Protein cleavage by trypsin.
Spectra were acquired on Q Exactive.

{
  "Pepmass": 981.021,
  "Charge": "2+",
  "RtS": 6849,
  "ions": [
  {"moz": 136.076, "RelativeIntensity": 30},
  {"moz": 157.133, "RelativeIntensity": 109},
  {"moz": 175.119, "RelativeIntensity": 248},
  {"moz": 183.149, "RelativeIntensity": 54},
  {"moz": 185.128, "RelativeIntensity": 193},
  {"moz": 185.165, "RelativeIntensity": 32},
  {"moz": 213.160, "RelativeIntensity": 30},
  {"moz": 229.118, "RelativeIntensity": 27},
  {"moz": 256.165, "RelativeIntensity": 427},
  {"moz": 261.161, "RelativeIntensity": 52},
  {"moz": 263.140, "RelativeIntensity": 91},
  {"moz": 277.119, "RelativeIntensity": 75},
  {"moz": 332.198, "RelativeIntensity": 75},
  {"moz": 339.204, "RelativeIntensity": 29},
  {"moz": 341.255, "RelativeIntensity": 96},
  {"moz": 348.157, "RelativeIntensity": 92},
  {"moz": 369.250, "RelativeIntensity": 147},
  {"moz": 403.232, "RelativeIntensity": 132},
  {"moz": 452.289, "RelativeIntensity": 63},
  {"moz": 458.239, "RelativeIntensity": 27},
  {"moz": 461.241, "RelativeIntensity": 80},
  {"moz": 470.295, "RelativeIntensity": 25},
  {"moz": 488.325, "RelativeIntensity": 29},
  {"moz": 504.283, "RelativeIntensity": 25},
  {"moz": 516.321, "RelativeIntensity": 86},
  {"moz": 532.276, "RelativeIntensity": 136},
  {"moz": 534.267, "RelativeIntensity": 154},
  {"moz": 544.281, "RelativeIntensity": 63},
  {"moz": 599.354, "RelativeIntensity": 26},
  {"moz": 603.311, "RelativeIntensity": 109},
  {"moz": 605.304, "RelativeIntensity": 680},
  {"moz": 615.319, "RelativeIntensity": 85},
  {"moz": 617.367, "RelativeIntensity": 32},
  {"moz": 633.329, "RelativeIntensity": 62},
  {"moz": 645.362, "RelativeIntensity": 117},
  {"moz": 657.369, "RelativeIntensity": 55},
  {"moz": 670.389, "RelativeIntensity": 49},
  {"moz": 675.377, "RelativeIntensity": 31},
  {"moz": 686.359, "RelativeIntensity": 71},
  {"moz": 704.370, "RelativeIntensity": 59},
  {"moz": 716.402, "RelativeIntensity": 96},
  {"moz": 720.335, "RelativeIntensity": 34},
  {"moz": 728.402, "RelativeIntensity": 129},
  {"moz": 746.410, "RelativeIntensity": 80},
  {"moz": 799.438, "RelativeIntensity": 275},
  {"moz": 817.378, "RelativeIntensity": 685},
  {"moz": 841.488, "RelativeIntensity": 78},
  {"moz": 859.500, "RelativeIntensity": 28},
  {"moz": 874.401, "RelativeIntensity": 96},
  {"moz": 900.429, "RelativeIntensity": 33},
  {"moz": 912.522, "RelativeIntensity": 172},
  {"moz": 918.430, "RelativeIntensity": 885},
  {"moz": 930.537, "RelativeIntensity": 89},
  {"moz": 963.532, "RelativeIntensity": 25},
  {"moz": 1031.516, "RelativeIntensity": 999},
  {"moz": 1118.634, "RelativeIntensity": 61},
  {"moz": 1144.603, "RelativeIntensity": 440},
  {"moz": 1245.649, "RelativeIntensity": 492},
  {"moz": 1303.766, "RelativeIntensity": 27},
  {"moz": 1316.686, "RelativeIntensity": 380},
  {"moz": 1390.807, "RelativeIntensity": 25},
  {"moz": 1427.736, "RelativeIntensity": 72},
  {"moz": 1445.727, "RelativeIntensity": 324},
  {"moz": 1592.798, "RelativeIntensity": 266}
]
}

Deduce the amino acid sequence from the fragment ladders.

The neutral mass calculated from the precursor m/z 981.021 and charge 2+ is 1960.027 Da.

Beginning at water plus a proton (19.018), read the y ions from the C-terminus:
y1 175.119: +156.101 = R
y(n) 534.267: +359.148 = a gap (residues unknown)
y(n) 605.304: +71.037 = A
y(n) 720.335: +115.031 = D
y(n) 817.378: +97.043 = P
y(n) 918.430: +101.052 = T
y(n) 1031.516: +113.086 = L/I
y(n) 1144.603: +113.087 = L/I
y(n) 1245.649: +101.046 = T
y(n) 1316.686: +71.037 = A
y(n) 1445.727: +129.041 = E
y(n) 1592.798: +147.071 = F
The gap from the last y ion to the whole peptide (MH+) is 368.24, which corresponds to a gap (residues unknown)

b series, reading in from the N-terminus, initial value a proton (1.007):
b2 185.128: +184.121 = possibly A + L/I
b3 256.165: +71.037 = A
b4 369.250: +113.085 = L/I
b5 516.321: +147.071 = F
b6 645.362: +129.041 = E
b7 716.402: +71.040 = A
b9 930.537: +214.135 = possibly L/I + T

Result: (184.121 Da)ALFEATLLTPDA(359.148 Da)R, incomplete where a mass is shown. L stands for leucine or isoleucine, which have the same mass.

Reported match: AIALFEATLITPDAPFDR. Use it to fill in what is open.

- AI: calculated 184.121, observed 184.121
- PFD: calculated 359.148, observed 359.148
Total: 1960.031 Da calculated, 1960.027 Da from the precursor.

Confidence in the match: 0.99
Identified fragments: 1031.516 is y9, 918.430 is y8, 817.378 is y7, 605.304 is y5, 1245.649 is y11, 1144.603 is y10, 256.165 is b3, 1316.686 is y12, 1445.727 is y13, 799.438 is b8-H2O, 1592.798 is y14, 175.119 is y1, 185.128 is b2, 912.522 is b9-H2O, 534.267 is y4, 369.250 is b4, 645.362 is b6, 157.133 is a2, 341.255 is a4, 716.402 is b7, 348.157 is int. FEA, 930.537 is b9, 516.321 is b5, 461.241 is int. ALFE, 277.119 is int. FE, 332.198 is int. ALF, 1427.736 is y13-H2O, 261.161 is int. LF, 720.335 is y6, 900.429 is y8-H2O, 617.367 is a6, 488.325 is a5